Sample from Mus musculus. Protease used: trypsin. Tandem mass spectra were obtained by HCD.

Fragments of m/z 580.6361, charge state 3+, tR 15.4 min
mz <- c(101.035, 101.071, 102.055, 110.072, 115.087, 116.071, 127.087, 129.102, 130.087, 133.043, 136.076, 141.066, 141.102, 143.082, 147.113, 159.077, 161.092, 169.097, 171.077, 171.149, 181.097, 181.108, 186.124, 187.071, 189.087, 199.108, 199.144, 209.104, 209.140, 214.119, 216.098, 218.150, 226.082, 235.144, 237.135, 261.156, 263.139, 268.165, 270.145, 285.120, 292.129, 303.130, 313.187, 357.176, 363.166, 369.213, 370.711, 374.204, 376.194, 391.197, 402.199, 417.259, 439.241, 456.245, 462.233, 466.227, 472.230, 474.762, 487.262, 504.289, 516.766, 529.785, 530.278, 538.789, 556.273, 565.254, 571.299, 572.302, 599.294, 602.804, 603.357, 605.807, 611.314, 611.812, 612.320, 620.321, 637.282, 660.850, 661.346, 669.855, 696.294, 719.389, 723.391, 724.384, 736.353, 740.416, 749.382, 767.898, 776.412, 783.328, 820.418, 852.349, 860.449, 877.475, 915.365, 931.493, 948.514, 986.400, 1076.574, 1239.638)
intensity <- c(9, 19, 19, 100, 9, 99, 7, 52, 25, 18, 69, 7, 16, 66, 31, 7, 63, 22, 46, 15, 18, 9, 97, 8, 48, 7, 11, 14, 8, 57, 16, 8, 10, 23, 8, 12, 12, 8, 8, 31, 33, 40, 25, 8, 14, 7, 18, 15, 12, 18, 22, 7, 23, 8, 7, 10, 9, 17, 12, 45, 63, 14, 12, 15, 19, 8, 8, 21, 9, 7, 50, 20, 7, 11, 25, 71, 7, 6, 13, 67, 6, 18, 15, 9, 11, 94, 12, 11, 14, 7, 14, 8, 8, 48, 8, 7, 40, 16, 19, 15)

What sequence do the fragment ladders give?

Neutral mass 1738.886 Da (precursor m/z 580.6361, 3+).

The y ladder begins at 19.018 (water plus a proton) and is read from the C-terminus:
y1 147.113: +128.095 = K
y2 261.156: +114.043 = N
y3 417.259: +156.103 = R
y4 504.289: +87.030 = S
y5 603.357: +99.068 = V
y6 740.416: +137.059 = H
y7 877.475: +137.059 = H
y8 948.514: +71.039 = A
y9 1076.574: +128.060 = Q
y10 1239.638: +163.064 = Y
Beyond the last y ion, up to the whole peptide (MH+): 500.26 = an open gap

From the N-terminus, the b series, with one proton (1.007) as its origin:
b2 189.087: +188.080 = tentatively G + M, or S + T, order unknown
b3 303.130: +114.043 = N
b4 402.199: +99.069 = V

Across the two ladders, b 402.199 to the complement of y 1239.638: 99.06 = V

Sequence with mass gaps: <188.080>NVVYQAHHVSRNK.

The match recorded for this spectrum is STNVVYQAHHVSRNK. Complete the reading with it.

ST weighs 188.080, for the gap of 188.080.
Its calculated mass is 1738.886 Da, and the precursor gives 1738.886.

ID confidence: very high
Fragment assignments: 101.071 -> Imm-Q | 110.072 -> Imm-H | 129.102 -> y1-H2O | 130.087 -> y1-NH3 | 136.076 -> Imm-Y | 147.113 -> y1 | 161.092 -> a2 | 171.077 -> b2-H2O | 171.149 -> int. VV-CO | 181.108 -> int. AH-CO | 186.124 -> int. NV-CO | 189.087 -> b2 | 199.144 -> int. VV | 209.104 -> int. AH | 209.140 -> int. HV-CO | 214.119 -> int. NV | 216.098 -> int. TN | 235.144 -> int. VY-CO | 237.135 -> int. HV | 261.156 -> y2 | 263.139 -> int. VY | 285.120 -> b3-H2O | 292.129 -> int. YQ | 303.130 -> b3 | 313.187 -> int. NVV | 363.166 -> int. YQA | 370.711 -> y6 2+ | 374.204 -> a4 | 391.197 -> int. VYQ | 402.199 -> b4 | 417.259 -> y3 | 439.241 -> y7 2+ | 462.233 -> int. VYQA | 474.762 -> y8 2+ | 487.262 -> y4-NH3 | 504.289 -> y4 | 529.785 -> y9-H2O 2+ | 530.278 -> y9-NH3 2+ | 538.789 -> y9 2+ | 603.357 -> y5 | 611.314 -> y10-H2O 2+ | 611.812 -> y10-NH3 2+ | 620.321 -> y10 2+ | 660.850 -> y11-H2O 2+ | 661.346 -> y11-NH3 2+ | 669.855 -> y11 2+ | 719.389 -> y12 2+ | 723.391 -> y6-NH3 | 740.416 -> y6 | 767.898 -> y13-NH3 2+ | 776.412 -> y13 2+ | 860.449 -> y7-NH3 | 877.475 -> y7 | 931.493 -> y8-NH3 | 948.514 -> y8 | 1076.574 -> y9 | 1239.638 -> y10